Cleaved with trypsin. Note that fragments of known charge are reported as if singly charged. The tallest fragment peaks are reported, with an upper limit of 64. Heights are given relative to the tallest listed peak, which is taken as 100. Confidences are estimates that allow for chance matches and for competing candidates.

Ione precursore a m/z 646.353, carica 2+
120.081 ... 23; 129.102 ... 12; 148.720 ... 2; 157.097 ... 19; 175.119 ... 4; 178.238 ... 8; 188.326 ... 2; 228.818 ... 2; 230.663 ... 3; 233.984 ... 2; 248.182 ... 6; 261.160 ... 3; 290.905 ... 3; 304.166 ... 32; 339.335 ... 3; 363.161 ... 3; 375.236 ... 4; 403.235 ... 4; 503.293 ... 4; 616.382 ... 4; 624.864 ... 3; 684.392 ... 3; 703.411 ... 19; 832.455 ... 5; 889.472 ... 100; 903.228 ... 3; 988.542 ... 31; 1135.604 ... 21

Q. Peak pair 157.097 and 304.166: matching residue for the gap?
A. Here the gap is 147.069, a match for phenylalanine (F) with its residue mass of 147.068.

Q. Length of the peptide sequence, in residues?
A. Residues: 11.

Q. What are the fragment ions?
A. {"y_1": 175.12, "y_3": 375.24, "y_4": 503.29, "y_5": 616.38, "y_6": 703.41, "y_7": 832.46, "y_8": 889.47, "y_9": 988.54, "y_10": 1135.60, "b_1": 157.10, "b_2": 304.17, "b_3": 403.24, "a_1": 129.10, "imm F": 120.08}

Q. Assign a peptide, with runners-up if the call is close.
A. [Carbamyl]-IFVGESLQSLR - high, 85%

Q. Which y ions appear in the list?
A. y1, y3, y4, y5, y6, y7, y8, y9 and y10.

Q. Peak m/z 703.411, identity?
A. The identity of the m/z 703.411 peak is y_6: the last 6 residues (SLQSLR), charge 1+.